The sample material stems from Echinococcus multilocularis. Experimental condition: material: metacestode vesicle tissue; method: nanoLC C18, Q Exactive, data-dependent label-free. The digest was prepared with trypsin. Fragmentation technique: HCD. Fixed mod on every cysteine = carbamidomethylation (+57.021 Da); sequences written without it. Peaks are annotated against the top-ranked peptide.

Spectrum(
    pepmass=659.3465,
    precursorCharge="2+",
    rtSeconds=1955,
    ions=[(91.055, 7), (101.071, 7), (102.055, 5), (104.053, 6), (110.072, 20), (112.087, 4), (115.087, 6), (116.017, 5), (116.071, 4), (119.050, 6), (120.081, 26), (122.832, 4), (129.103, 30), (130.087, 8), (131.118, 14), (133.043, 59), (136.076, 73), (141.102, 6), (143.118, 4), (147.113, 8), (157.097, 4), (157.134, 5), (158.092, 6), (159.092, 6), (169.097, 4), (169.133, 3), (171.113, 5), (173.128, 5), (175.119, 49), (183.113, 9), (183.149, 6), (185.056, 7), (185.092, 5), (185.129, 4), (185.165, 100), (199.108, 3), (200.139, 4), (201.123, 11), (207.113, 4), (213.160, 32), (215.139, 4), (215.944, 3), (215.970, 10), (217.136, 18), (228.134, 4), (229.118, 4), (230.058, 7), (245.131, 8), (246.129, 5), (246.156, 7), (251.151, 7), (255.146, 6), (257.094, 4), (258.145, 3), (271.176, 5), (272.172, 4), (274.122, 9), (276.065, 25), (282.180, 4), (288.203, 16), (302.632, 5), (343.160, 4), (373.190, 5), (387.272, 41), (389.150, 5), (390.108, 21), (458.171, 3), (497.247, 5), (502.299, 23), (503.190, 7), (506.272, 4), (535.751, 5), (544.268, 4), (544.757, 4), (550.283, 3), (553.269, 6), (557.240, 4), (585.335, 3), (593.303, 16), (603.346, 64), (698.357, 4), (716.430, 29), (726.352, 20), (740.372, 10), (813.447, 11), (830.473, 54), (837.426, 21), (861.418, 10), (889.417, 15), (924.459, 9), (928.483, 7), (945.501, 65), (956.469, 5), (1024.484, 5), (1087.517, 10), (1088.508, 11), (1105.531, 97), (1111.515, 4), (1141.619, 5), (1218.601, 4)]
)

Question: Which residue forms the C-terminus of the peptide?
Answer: Arginine (R).

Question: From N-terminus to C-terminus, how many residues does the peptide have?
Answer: Residue count: 11.

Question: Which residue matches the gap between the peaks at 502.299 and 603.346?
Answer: Gap: 101.047 | Match: threonine (T) | Residue mass: 101.048

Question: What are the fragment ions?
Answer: y1 (175.119) | y2 (288.203) | y3 (387.272) | y4 (502.299) | y5 (603.346) | y6 (716.430) | y7 (830.473) | y8 (945.501) | y9 (1105.531) | y9++ (553.269) | b2 (213.160) | b3 (373.190) | y1-NH3 (158.092) | y2-NH3 (271.176) | y5-H2O (585.335) | y7-NH3 (813.447) | y9-H2O (1087.517) | y9-NH3 (1088.508) | y9-H2O++ (544.268) | y9-NH3++ (544.757) | a2 (185.165) | internal-NL-CO (200.139) | internal-LT (215.139) | internal-NL (228.134) | internal-LC-CO (246.129) | internal-LC (274.122) | internal-CD (276.065) | internal-DNL (343.160) | internal-LCD (389.150) | internal-CDN (390.108) | internal-LCDN (503.190) | imm. R-NH3 (112.087) | imm. C(cam) (133.043)

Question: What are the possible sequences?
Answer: VLCDNLTDVIR
Reliability: 0.99
Not ruled out: none found